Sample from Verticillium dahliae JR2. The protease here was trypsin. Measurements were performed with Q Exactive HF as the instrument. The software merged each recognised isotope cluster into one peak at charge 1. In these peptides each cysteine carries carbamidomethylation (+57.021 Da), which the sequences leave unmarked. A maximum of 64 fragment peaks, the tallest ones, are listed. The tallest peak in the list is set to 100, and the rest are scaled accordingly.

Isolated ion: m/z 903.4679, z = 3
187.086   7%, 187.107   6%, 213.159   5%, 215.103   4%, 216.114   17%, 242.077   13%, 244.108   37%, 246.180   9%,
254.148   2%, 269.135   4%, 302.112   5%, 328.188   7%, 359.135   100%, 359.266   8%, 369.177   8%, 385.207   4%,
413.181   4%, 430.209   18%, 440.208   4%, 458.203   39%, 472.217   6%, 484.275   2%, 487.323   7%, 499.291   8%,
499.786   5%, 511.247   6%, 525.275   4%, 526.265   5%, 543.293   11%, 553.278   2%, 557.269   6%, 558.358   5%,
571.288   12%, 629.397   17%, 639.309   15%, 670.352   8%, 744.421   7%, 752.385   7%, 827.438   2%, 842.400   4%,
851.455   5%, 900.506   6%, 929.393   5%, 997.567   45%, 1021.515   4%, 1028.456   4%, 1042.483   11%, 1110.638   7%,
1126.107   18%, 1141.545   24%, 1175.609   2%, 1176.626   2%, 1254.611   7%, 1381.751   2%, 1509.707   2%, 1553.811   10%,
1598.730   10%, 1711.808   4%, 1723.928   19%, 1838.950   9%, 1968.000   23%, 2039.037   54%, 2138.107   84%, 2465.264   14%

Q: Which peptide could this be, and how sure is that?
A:
#1 GWDVIVAEDAVGDRDIPGVDAAQLVK (prob. 99%)

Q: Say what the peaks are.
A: 359.135 is b3 | 2138.107 is y21 | 2039.037 is y20 | 997.567 is y10 | 458.203 is b4 | 244.108 is b2 | 1968.000 is y19 | 1723.928 is y17 | 430.209 is a4 | 1126.107 is y22++ | 629.397 is y6 | 216.114 is a2 | 2465.264 is y24 | 571.288 is b5 | 543.293 is a5 | 1553.811 is y15 | 1598.730 is b15 | 246.180 is y2 | 1838.950 is y18 | 369.177 is int(PGVD) | 499.291 is y10++ | 359.266 is y3 | 670.352 is b6 | 1110.638 is y11 | 744.421 is y7 | 487.323 is y4 | 328.188 is int(DVI) | 187.107 is int(DV-CO) | 900.506 is y9 | 511.247 is int(PGVDAA) | 213.159 is int(VI) | 302.112 is int(WD) | 558.358 is y5 | 1711.808 is b16 | 215.103 is int(DV) | 254.148 is int(PGV) | 553.278 is b5-H2O

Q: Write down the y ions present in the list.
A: y2, y3, y4, y5, y6, y7, y9, y10, y11, y15, y17, y18, y19, y20, y21, y22 and y24.

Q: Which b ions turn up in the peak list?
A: b2, b3, b4, b5, b6, b15 and b16.